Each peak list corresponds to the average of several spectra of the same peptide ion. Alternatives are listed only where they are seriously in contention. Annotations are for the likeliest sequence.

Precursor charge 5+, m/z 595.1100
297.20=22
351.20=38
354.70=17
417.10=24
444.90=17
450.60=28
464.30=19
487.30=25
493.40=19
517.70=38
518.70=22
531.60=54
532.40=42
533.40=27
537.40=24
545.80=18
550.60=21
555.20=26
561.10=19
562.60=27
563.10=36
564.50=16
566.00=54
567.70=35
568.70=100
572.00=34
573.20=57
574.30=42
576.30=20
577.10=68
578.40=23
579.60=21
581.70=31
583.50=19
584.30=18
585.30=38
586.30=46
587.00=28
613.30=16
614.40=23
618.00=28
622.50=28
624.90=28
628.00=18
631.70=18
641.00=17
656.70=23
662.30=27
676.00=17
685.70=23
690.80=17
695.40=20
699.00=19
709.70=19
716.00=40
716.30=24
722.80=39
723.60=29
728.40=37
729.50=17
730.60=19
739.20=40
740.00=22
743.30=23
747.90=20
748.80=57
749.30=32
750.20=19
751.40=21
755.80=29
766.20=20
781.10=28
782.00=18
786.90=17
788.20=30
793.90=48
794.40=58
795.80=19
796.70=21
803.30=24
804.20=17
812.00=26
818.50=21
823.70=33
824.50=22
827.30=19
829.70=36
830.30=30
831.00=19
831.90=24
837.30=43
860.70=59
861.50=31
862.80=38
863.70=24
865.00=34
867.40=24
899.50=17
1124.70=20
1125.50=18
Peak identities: 614.40: y5, 728.40: y6, 1124.70: y10, 747.90: y13++, 812.00: y14++, 862.80: y15++, 793.90: y20+++, 351.20: b3, 464.30: b4, 297.20: b5++, 354.70: b6++, 624.90: b10++, 795.80: b13++, 860.70: b14++, 716.00: b18+++, 748.80: b19+++, 829.70: b21+++, 576.30: b5-NH3, 729.50: y6 13C
Best match: RGHIEDC(cam)GHWTQIEKPAEVNQILIK
Estimated confidence: confident
PTMs: carbamidomethylation on C7; Calculated monoisotopic mass: 2970.5134 Da; Matched intensity: 20%; Organism: Rattus norvegicus; Order not fixed by the main ion series: R1-H3, C7-W10, P16-E18, I22-K25

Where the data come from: Taxonomy: Rattus norvegicus. The data were collected using CID fragmentation. The fragment scans are low resolution (about ±0.5 m/z).